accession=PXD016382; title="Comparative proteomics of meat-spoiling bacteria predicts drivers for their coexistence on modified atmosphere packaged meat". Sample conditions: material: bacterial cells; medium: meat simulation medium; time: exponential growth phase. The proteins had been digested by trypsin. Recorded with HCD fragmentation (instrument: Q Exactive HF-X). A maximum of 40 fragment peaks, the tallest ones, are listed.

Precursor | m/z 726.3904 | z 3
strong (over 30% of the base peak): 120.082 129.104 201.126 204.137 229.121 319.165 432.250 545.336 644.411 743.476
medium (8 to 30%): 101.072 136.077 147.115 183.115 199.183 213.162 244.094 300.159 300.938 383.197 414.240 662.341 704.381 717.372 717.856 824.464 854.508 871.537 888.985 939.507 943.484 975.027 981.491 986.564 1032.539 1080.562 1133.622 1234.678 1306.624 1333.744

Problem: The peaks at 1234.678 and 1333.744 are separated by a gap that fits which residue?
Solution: Observed difference: 99.066. Matching residue: valine (V). Residue mass: 99.068.

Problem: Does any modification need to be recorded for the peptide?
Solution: Modifications to report: none.

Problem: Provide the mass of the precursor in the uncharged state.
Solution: (m/z − 1.00728) × 3 = 2176.149 Da.

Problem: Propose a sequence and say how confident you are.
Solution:
1. LDATEGEKVTFDQVVLIDGK, probability 99%

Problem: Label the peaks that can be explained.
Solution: 101.07 is immonium Q, 120.08 is immonium F, 129.10 is y1-H2O, 147.12 is y1, 201.13 is a2, 204.14 is y2, 213.16 is internal VL, 229.12 is b2, 244.09 is internal DQ, 300.16 is b3, 319.17 is y3, 383.20 is b4-H2O, 414.24 is y4-H2O, 432.25 is y4, 545.34 is y5, 644.41 is y6, 717.86 is b13(2+), 743.48 is y7, 824.46 is y15(2+), 854.51 is y8-NH3, 871.54 is y8, 888.99 is y16(2+), 939.51 is y17(2+), 943.48 is b9, 975.03 is y18(2+), 986.56 is y9, 1032.54 is y19(2+), 1234.68 is y11, 1306.62 is b12, 1333.74 is y12

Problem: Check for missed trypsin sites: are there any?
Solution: 1; cleavage was missed after K8.

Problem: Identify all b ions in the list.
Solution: b2, b3, b9, b12 and b13.

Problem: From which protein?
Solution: Large ribosomal subunit protein bL21 (rplU, A0AB35FWM7, Leuconostoc gelidum), residues 26 to 45.

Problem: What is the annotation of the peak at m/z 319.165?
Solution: m/z 319.165, ion y3, the last 3 residues (DGK), charge 1+.